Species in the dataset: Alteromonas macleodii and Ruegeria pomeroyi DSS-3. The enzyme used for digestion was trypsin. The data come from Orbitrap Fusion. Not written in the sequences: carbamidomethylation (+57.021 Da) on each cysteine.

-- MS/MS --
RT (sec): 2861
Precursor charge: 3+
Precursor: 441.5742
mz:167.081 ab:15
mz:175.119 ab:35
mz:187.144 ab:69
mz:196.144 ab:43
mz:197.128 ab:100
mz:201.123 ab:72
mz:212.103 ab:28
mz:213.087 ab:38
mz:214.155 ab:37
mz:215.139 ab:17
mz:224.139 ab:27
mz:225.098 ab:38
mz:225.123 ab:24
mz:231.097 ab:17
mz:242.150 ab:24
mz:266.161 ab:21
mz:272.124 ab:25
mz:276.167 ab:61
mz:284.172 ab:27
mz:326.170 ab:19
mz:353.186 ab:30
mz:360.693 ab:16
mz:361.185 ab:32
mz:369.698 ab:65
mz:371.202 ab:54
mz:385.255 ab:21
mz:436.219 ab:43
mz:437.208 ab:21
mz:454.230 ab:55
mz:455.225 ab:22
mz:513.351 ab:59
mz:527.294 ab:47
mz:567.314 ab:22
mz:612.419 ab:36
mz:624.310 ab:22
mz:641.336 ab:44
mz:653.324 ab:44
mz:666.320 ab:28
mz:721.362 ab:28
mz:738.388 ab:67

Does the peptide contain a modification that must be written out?
Modifications to report: none.

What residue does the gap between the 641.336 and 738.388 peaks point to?
The residue mass of proline (P) is 97.053, which matches the gap of 97.052.

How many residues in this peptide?
Residues: 12.

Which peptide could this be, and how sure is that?
QIETLPNGVSHK
Estimated confidence: 99%

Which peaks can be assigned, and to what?
int TL-28	187.144
int TL-18	197.128
int PN	212.103
int ET-18	213.087
a2	214.155
int TL	215.139
b2-18	224.139
int SH	225.098
b2-17	225.123
int ET	231.097
b2	242.150
y2-18	266.161
y2	284.172
y7-18^2	360.693
y7-17^2	361.185
y7^2	369.698
y3	371.202
b4-18	454.230
int PNGVS	455.225
y5	527.294
b5-18	567.314
y6-17	624.310
y6	641.336
y7-17	721.362
y7	738.388

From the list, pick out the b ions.
b2.

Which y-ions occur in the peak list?
y2, y3, y5, y6 and y7.

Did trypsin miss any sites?
Missed cleavages: none.